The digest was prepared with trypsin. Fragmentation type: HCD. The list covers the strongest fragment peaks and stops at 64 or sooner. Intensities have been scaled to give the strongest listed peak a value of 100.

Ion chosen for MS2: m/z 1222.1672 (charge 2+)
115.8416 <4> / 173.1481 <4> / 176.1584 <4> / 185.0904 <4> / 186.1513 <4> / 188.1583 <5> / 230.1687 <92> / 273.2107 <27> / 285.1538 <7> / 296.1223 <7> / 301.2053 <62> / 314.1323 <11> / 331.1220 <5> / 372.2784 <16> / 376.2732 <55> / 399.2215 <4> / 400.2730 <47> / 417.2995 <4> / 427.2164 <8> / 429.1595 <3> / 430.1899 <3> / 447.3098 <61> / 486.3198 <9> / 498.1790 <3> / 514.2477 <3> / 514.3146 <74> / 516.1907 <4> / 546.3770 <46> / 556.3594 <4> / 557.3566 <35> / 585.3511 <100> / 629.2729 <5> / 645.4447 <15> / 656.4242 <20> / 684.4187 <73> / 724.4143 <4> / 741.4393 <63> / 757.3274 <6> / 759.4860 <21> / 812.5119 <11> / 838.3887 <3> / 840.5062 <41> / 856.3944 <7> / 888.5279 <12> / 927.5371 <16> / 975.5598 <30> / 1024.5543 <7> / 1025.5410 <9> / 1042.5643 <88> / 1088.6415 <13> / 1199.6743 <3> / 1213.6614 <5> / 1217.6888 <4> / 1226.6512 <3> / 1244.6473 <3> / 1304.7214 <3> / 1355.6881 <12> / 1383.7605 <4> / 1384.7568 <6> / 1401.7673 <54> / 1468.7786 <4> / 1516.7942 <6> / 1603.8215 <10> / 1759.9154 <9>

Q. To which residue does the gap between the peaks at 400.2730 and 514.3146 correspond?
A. Here the gap is 114.0416, a match for asparagine (N) with its residue mass of 114.0429.

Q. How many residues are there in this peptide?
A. 20 residues.

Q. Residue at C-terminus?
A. Lysine (K)

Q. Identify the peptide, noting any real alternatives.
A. (+229.16)-AVNAVGVSDPSEISENVVAK(+229.16) (prob. 99%)

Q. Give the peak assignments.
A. 585.3511 b4+; 230.1687 whole tag; 1042.5643 b9+; 514.3146 b3+; 684.4187 b5+; 741.4393 b6+; 301.2053 b1+; 447.3098 y2+; 376.2732 y1+; 1401.7673 y11+; 400.2730 b2+; 546.3770 y3+; 840.5062 b7+; 557.3566 a4+; 975.5598 y7+; 273.2107 a1+; 759.4860 y5+; 656.4242 a5+; 927.5371 b8+; 372.2784 a2+; 645.4447 y4+; 1088.6415 y8+; 1355.6881 b12+; 888.5279 y6+; 314.1323 int. PSE; 812.5119 a7+; 1603.8215 y13+; 1025.5410 b9-NH3+; 1759.9154 y15+; 486.3198 a3+; 427.2164 int. PSEI; 1024.5543 b9-H2O+; 285.1538 int. VNA; 296.1223 int. PSE-H2O; 1384.7568 y11-H2O+ isotope; 1516.7942 y12+; 1213.6614 prec-NH3++; 331.1220 int. SEN; 185.0904 int. PS; 1217.6888 y9+; 1383.7605 y11-H2O+; 1468.7786 b13+; 724.4143 b6-NH3+; 514.2477 int. PSEIS; 429.1595 int. DPSE; 1226.6512 b11+; 430.1899 int. SENV; 1304.7214 y10+; 1199.6743 y9-H2O+

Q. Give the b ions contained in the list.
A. b1, b2, b3, b4, b5, b6, b7, b8, b9, b11, b12 and b13.

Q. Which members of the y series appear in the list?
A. y1, y2, y3, y4, y5, y6, y7, y8, y9, y10, y11, y12, y13 and y15.

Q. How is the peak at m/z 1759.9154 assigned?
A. m/z 1759.9154 is labelled y15+, which refers to the last 15 residues (GVSDPSEISENVVAK), charge 1+.